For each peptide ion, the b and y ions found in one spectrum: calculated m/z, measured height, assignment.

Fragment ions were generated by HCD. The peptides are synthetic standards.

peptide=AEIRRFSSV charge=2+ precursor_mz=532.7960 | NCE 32
118.086	7	y(1)
201.087	14	b(2)
205.118	11	y(2)
292.150	2	y(3)
313.690	8	b(5) 2+
376.214	1	y(6) 2+
387.224	3	b(6) 2+
430.741	3	b(7) 2+
432.756	100	y(7) 2+
470.272	2	b(4)
474.257	11	b(8) 2+
497.277	2	y(8) 2+
595.320	7	y(5)

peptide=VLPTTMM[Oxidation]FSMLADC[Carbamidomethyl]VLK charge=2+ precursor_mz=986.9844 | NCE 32
147.113	19	y(1)
213.160	12	b(2)
260.197	24	y(2)
519.296	30	y(4)
634.323	18	y(5)
705.360	32	y(6)
818.444	24	y(7)
832.382	5	y(14) 2+
880.908	100	y(15) 2+
937.450	6	y(16) 2+
937.452	6	b(8)
949.485	21	y(8)
1036.517	59	y(9)
1183.585	56	y(10)
1330.620	33	y(11)
1461.661	17	y(12)
1562.708	18	y(13)
1760.809	10	y(15)

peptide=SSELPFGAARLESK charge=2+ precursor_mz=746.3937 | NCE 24
147.113	3	y(1)
175.071	5	b(2)
234.145	20	y(2)
304.114	47	b(3)
363.187	2	y(3)
417.198	22	b(4)
476.271	2	y(4)
514.251	3	b(5)
538.298	71	y(10) 2+
594.840	30	y(11) 2+
629.825	1	b(12) 2+
632.373	3	y(5)
659.362	8	y(12) 2+
661.319	2	b(6)
673.341	1	b(13) 2+
702.878	4	y(13) 2+
703.410	6	y(6)
718.341	2	b(7)
774.447	3	y(7)
789.378	3	b(8)
831.468	11	y(8)
860.415	1	b(9)
978.537	8	y(9)
1016.516	2	b(10)
1075.589	100	y(10)
1129.600	2	b(11)
1188.674	2	y(11)
1258.643	17	b(12)
1345.675	2	b(13)

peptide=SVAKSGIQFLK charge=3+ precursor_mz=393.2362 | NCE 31
147.113	45	y(1)
187.108	23	b(2)
204.136	5	y(3) 2+
258.145	7	b(3)
260.197	13	y(2)
407.265	19	y(3)
460.782	18	y(8) 2+
496.300	34	y(9) 2+
530.293	6	b(6)
535.324	15	y(4)
705.429	20	y(6)
792.461	100	y(7)

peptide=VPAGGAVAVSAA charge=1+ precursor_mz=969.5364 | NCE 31
197.128	6	b(2)
268.166	4	b(3)
325.187	3	b(4)
382.208	11	b(5)
453.246	100	b(6)
552.314	44	b(7)
623.351	74	b(8)
722.420	11	b(9)

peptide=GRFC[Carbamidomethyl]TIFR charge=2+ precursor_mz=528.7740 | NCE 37
175.119	100	y(1)
214.130	17	b(2)
311.642	6	b(5) 2+
322.187	22	y(2)
348.679	3	y(5) 2+
361.198	6	b(3)
422.213	7	y(6) 2+
435.271	17	y(3)
500.263	6	y(7) 2+
521.229	11	b(4)
536.319	48	y(4)
622.277	44	b(5)
696.350	61	y(5)
735.361	45	b(6)
843.418	75	y(6)
882.429	22	b(7)

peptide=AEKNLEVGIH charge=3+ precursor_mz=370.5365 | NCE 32
156.077	100	y(1)
201.087	4	b(2)
213.129	1	y(4) 2+
269.161	7	y(2)
326.182	22	y(3)
329.182	3	b(3)
425.251	16	y(4)
443.225	13	b(4)
455.261	1	y(8) 2+
554.293	3	y(5)
556.309	5	b(5)
667.377	3	y(6)
685.352	1	b(6)
781.420	2	y(7)

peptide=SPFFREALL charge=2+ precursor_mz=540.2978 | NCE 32
132.102	47	y(1)
185.092	24	b(2)
245.186	14	y(2)
332.160	6	b(3)
382.690	7	b(6) 2+
418.208	16	b(7) 2+
474.751	3	b(8) 2+
496.782	25	y(8) 2+
601.367	12	y(5)
635.330	5	b(5)
748.435	53	y(6)
835.410	50	b(7)
895.504	100	y(7)
948.494	34	b(8)
992.556	8	y(8)

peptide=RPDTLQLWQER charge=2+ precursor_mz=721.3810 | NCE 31
175.119	65	y(1)
254.161	33	b(2)
304.162	5	y(2)
356.193	4	b(6) 2+
369.188	86	b(3)
412.735	2	b(7) 2+
432.220	4	y(3)
470.236	7	b(4)
505.775	3	b(8) 2+
583.320	8	b(5)
618.299	13	y(4)
634.325	3	b(10) 2+
643.330	13	y(10) 2+
711.378	22	b(6)
731.383	10	y(5)
824.462	38	b(7)
859.442	8	y(6)
972.526	9	y(7)
1010.542	24	b(8)
1073.574	100	y(8)
1138.600	12	b(9)
1188.601	30	y(9)
1267.643	27	b(10)
1285.654	57	y(10)